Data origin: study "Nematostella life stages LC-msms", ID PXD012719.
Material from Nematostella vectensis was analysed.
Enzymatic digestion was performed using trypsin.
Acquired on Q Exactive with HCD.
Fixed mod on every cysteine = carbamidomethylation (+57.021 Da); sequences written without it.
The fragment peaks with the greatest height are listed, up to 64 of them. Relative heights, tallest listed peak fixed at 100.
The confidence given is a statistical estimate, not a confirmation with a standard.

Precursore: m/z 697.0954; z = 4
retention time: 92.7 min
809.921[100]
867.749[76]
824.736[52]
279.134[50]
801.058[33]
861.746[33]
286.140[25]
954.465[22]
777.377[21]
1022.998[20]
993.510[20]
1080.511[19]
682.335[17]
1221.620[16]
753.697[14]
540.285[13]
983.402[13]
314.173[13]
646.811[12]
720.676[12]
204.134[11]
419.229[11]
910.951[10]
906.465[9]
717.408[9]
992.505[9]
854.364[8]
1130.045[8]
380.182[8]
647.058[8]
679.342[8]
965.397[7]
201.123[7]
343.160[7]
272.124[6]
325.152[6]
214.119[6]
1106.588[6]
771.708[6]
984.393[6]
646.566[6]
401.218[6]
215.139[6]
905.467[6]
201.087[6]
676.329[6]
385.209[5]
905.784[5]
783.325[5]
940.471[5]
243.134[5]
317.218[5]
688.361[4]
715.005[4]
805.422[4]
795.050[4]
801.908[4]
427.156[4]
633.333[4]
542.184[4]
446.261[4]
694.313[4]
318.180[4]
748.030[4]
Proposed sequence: ALEAAAVDHSSDPEKFREDLMNIAR (0.99)
Modified residues: none; Chemical formula: C118H189N35O41S; Mass error: +0.9 ppm; Bond coverage: 11 of 24; Observed mass: 2784.352 Da; Order not shown by the fragments: A1-L2, S11-D12, P13-D19, L20-R25
Peak annotations: y6 at 717.408, y13^2+ at 809.921, y13^3+ at 540.285, y15^2+ at 910.951, y16^2+ at 954.465, y17^2+ at 1022.998, y17^3+ at 682.335, y18^2+ at 1080.511, y18^3+ at 720.676, y19^2+ at 1130.045, y19^3+ at 753.697, y20^3+ at 777.377, y21^3+ at 801.058, y22^3+ at 824.736, y23^3+ at 867.749, b3 at 314.173, b4 at 385.209, y11-17^2+ at 688.361, int EA at 201.087, int AAA at 214.119, int LE-28 at 215.139, int LE at 243.134, int EAA at 272.124, int AVD at 286.140, int EAAA at 343.160, int DHSS at 427.156